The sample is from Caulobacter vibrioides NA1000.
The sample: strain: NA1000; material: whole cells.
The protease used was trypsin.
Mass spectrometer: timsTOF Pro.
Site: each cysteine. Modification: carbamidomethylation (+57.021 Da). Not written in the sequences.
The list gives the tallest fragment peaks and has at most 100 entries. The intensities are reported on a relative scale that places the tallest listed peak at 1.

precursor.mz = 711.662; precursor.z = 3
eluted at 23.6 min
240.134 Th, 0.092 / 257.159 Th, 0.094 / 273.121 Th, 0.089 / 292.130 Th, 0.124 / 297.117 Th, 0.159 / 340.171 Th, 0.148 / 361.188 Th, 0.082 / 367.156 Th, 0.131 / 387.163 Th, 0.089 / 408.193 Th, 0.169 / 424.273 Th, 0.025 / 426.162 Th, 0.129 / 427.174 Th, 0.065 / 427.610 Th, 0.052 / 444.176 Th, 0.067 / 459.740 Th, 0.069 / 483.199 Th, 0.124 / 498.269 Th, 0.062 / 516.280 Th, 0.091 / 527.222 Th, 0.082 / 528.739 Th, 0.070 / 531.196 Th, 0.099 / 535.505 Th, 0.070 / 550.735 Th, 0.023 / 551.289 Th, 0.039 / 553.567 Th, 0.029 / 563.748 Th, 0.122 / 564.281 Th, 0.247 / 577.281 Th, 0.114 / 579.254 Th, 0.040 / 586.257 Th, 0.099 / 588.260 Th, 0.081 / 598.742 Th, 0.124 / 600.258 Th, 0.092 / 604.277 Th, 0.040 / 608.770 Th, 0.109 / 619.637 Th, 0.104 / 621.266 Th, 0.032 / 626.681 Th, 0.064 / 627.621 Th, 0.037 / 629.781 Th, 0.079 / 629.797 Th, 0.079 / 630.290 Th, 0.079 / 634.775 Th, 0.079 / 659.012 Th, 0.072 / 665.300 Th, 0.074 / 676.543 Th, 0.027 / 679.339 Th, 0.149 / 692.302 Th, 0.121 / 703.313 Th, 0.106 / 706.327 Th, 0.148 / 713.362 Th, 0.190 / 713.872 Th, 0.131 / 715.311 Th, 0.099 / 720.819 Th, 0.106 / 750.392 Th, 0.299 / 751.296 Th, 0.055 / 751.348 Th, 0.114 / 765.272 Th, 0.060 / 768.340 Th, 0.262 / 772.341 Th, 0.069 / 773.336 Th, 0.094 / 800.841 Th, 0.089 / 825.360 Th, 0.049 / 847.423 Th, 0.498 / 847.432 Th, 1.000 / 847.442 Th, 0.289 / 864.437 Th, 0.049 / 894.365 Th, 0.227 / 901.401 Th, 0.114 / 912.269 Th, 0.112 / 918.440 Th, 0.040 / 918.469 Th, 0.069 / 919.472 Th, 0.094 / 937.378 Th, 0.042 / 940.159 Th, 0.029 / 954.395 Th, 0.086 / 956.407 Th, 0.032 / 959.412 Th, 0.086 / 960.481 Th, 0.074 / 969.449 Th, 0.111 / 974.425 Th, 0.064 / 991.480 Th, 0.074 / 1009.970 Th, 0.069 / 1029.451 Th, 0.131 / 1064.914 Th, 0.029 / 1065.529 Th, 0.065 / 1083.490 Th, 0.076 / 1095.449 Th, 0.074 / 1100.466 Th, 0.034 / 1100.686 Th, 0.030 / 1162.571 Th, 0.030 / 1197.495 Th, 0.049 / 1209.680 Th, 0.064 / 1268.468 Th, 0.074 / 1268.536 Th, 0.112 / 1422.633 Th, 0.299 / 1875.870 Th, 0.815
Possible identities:
* EQGEWRGEGADAPAYGSQKP [0.90]
Mods: none; Explained intensity: 41%; Protein match: Cytochrome c-type biogenesis protein CcmE (ccmE, B8H1L5); Position in protein: 143-162; Organism: Caulobacter vibrioides; Precursor neutral mass: 2131.964 Da
Labelled peaks:
240.134 → internal APA
273.121 → internal GSQ
292.130 → internal AYG
297.117 → b3-H2O
340.171 → y6^2+
426.162 → b4-H2O
444.176 → b4
459.740 → y9^2+
498.269 → y5-H2O
516.280 → y5
550.735 → b10^2+
604.277 → internal PAYGSQ
634.775 → b12-H2O^2+
665.300 → y14-H2O^2+
679.339 → y6
692.302 → b13^2+
750.392 → y7
768.340 → b6-H2O
800.841 → b15-NH3^2+
825.360 → b7-H2O
847.432 → y8
901.401 → y17-NH3^2+
918.469 → y9
954.395 → b8-H2O
1029.451 → b9
1100.466 → b10
1197.495 → b11-H2O
1268.536 → b12-H2O
1875.870 → y18